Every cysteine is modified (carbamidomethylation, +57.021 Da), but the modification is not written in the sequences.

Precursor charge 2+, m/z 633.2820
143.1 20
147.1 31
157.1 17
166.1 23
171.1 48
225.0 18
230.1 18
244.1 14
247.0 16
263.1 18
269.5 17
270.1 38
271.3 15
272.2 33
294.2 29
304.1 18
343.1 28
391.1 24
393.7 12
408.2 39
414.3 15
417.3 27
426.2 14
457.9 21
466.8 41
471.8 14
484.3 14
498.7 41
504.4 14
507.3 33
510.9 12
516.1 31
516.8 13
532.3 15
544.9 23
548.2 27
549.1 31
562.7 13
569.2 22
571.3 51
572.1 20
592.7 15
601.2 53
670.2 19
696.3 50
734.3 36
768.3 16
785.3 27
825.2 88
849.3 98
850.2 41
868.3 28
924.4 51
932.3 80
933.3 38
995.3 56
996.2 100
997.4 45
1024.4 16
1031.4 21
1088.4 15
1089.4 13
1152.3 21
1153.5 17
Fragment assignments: 143.1 a2, 147.1 y1, 171.1 b2, 270.1 b3, 294.2 y2, 391.1 y3-NH3, 408.2 y3, 417.3 b4, 498.7 y7(2+), 532.3 b5, 548.2 y8(2+), 571.3 y4, 572.1 y4 M+1, 734.3 y5, 849.3 y6, 850.2 y6 M+1, 996.2 y7, 997.4 y7 M+1
Best match: LGVM[Oxidation]DYYNM[Oxidation]K
Estimated probability: 99%
Mods: oxidation on M4 and oxidation on M9; Monoisotopic mass: 1264.5468 Da; Precursor error: +2.1 ppm; Intensity explained: 38%; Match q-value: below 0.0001; Protein's organism: Filifactor alocis; Precursor neutral mass: 1264.549 Da

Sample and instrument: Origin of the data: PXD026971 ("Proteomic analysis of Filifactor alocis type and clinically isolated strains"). Sample species: Filifactor alocis. The study compares the whole proteomes of a Filifactor alocis reference strain and nine clinical oral isolates by label-free quantification, in triplicate cultures per strain. Strains carrying the RTX toxin gene ftxA are compared with strains lacking it. Conditions of this sample: material: cells; medium: fastidious anaerobe agar; time: 3 days; extract: tryptic digest (PreOmics iST). enzyme=trypsin. Acquisition details: instrument Orbitrap Fusion, fragmentation HCD. MS2 resolution: low (0.5 m/z tolerance).